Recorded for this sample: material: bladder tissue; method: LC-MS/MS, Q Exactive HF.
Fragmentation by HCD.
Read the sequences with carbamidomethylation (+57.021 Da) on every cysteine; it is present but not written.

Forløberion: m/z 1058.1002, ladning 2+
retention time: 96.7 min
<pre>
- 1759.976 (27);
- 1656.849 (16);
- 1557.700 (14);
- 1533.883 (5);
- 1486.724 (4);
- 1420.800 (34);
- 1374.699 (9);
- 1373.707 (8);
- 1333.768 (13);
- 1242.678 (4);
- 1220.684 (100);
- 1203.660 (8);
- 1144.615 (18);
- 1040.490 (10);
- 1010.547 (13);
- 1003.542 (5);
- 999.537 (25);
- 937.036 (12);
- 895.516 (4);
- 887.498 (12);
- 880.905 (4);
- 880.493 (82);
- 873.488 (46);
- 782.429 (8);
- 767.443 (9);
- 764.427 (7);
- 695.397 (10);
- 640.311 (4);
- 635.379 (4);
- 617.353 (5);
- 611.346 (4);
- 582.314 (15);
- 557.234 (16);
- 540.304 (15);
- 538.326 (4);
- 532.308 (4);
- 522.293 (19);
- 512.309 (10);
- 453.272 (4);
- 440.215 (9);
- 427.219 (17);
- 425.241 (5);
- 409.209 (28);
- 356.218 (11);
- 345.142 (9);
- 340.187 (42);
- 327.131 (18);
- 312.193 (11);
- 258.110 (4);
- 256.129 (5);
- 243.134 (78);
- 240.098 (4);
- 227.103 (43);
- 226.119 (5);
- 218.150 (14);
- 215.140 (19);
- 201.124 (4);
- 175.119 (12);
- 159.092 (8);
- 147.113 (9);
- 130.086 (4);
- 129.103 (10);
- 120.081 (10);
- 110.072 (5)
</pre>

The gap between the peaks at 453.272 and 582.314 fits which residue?
Between the peaks lies a gap of 129.042, matching glutamate (E), for which the residue mass is 129.043.

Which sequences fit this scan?
1) IEIPEISLPIHPMITNVAK | 0.99

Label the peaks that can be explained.
147.11: y1, 218.15: y2, 532.31: y5, 873.49: y8, 1010.55: y9, 1220.68: y11, 1333.77: y12, 1420.80: y13, 1533.88: y14, 767.44: y14²⁺, 1759.98: y16, 880.49: y16²⁺, 937.04: y17²⁺, 243.13: b2, 356.22: b3, 453.27: b4, 582.31: b5, 695.40: b6, 782.43: b7, 895.52: b8, 129.10: y1-H2O, 130.09: y1-NH3, 201.12: y2-NH3, 1203.66: y11-NH3, 764.43: b7-H2O, 215.14: a2, 227.10: internal PE, 340.19: internal EIP, 427.22: internal PEIS, 540.30: internal PEISL, 110.07: imm. H